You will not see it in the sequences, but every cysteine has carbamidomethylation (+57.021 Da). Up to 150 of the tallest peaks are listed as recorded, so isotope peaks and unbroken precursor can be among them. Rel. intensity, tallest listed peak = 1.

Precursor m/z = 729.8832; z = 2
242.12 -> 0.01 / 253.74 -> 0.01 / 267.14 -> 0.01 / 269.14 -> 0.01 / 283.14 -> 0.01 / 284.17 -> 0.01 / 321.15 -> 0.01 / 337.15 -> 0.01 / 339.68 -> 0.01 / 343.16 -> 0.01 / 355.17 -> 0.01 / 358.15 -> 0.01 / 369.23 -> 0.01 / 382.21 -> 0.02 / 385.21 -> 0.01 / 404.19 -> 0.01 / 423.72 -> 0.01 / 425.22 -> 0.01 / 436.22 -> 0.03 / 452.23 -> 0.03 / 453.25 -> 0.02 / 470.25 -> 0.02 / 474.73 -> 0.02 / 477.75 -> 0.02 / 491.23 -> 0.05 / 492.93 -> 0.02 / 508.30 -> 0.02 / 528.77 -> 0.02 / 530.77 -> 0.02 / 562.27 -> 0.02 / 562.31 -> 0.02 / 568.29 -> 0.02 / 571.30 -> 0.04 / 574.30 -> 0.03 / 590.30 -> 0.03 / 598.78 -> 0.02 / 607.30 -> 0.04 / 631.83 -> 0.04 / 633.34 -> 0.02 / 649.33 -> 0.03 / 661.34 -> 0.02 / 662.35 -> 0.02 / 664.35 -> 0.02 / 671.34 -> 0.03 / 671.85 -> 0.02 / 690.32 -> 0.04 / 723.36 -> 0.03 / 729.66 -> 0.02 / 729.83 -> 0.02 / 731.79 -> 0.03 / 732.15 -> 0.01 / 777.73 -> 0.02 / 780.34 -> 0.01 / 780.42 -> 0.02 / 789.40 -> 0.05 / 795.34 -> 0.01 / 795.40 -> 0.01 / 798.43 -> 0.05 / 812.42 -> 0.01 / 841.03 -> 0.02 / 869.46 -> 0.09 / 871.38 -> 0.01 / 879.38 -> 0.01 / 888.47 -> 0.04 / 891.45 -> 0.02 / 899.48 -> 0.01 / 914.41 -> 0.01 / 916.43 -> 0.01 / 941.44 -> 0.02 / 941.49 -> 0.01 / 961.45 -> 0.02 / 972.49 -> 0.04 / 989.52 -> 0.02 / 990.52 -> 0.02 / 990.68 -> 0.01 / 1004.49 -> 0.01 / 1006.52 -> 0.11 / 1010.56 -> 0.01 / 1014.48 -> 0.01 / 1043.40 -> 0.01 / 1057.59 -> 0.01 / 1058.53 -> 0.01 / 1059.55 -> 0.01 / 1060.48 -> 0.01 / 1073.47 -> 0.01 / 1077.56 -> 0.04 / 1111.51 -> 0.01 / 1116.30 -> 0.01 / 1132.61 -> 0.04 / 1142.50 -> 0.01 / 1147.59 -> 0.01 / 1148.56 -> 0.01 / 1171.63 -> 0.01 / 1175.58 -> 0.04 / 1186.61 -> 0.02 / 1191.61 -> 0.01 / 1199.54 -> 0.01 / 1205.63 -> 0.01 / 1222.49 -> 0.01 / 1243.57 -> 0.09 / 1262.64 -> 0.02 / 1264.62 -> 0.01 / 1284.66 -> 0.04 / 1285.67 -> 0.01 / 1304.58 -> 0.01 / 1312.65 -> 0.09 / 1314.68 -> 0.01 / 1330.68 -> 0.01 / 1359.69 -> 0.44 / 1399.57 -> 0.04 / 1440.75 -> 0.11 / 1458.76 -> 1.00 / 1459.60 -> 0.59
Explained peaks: 267.14 y2-NH3; 283.14 int. PGQ; 284.17 y2; 382.21 b4; 436.22 b5-NH3; 453.25 b5; 470.25 y3; 491.23 int. PGQAH; 530.77 y9-NH3 2+; 562.27 int. PGQAHA; 562.31 a6; 571.30 y4; 590.30 b6; 631.83 y11 2+; 661.34 b7; 671.34 y12-H2O 2+; 671.85 y12-NH3 2+; 780.42 y6-H2O; 789.40 b8; 798.43 y6; 869.46 y7; 888.47 b9; 972.49 b10-NH3; 989.52 b10; 990.52 b10 iso1; 1006.52 y8; 1059.55 y9-H2O; 1077.56 y9; 1175.58 b11; 1205.63 y10; 1262.64 y11; 1284.66 a12; 1312.65 b12; 1359.69 y12; 1458.76 parent
Leading candidate: VPGQAHAQVTWHK (confidence 99%)
Modified residues: none
Elemental formula: C66H99N21O17
Calculated mass: 1457.7528 Da
Bonds covered: 12 of 12
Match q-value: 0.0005
Protein: Basement membrane-specific heparan sulfate proteoglycan core protein (Hspg2, Q05793)
Order taken from the database: none

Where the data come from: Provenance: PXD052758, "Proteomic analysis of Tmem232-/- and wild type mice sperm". The sample material stems from Mus musculus. Conditions of this sample: material: sperm from caudal epididymis; time: 8 weeks old; multiplexed genotypes: Tmem232 knockout and wild type. Proteins were proteolysed with trypsin. Spectra were acquired on timsTOF Pro. Peaks come from MaxQuant's processed lists, in which most multiply charged fragments are given as 1+.